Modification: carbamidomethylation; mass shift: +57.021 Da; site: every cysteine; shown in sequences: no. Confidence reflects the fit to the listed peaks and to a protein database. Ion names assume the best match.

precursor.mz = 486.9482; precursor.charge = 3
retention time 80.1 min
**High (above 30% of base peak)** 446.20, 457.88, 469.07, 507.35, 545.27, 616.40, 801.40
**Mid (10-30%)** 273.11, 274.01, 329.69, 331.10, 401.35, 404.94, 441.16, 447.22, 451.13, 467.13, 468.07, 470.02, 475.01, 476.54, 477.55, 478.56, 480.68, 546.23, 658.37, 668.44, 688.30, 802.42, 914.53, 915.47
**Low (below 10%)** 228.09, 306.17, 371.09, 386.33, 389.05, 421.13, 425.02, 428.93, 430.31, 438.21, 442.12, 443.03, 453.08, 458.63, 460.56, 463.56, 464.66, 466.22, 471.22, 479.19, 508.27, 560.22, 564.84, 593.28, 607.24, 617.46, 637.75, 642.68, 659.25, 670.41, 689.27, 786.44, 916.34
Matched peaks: y3 +GVR 331.10; y4 +D 446.20; y5 +V 545.27; y5^2 273.11; y6 +L 658.37; y6^2 329.69; y7^2 +L 386.33; y8^2 +Y 468.07; y11^2 +PLS 616.40; b2 +LN 228.09; b4 +PL 438.21; b6 +SY 688.30; b7 +L 801.40; b7^2 401.35; b8 +L 914.53; b8^2 457.88; b9^2 +V 507.35; b10^2 +D 564.84; b11^2 +G 593.28; y4 13C 447.22; y5 13C 546.23; y6 13C 659.25; b6 13C 689.27; b7 13C 802.42; b8 13C 915.47
Candidate: LNPLSYLLVDGVR
Reliability: secure, 99%
Mods: none
Matched intensity: 67%
Bonds covered: 9 of 12
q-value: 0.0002

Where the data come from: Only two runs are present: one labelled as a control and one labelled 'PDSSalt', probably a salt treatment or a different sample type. Digestion protease: trypsin. Fragmentation was carried out by CID. The fragment scans are low resolution (about ±0.5 m/z).